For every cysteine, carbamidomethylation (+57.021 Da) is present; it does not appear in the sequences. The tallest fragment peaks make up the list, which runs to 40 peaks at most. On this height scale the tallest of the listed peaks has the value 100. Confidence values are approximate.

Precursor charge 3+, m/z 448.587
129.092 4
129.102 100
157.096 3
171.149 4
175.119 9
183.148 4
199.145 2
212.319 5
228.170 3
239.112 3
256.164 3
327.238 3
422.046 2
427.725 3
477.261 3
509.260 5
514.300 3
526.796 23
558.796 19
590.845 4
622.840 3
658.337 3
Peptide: VKVVPRDEM[Oxidation]VR - good
Mods: oxidation on M9 | Molecular formula: C57H102N18O17S | Explained intensity: 34% | Bonds covered: 4 of 10 | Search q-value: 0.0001 | Measured neutral mass: 1342.739 Da | Stretches of unproven order: V4-V10
Peak identities: y9-CH4SO++ at 526.80 | y9++ at 558.80 | y1 at 175.12 | y8++ at 509.26 | y10-CH4SO++ at 590.85 | b2 at 228.17 | y10++ at 622.84 | b3 at 327.24 | y8-CH4SO++ at 477.26

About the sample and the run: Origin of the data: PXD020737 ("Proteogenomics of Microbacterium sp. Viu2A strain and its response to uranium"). Source organism: Microbacterium sp. The sample: strain: Viu2A. The digesting enzyme was trypsin. Acquisition instrument: Q Exactive HF.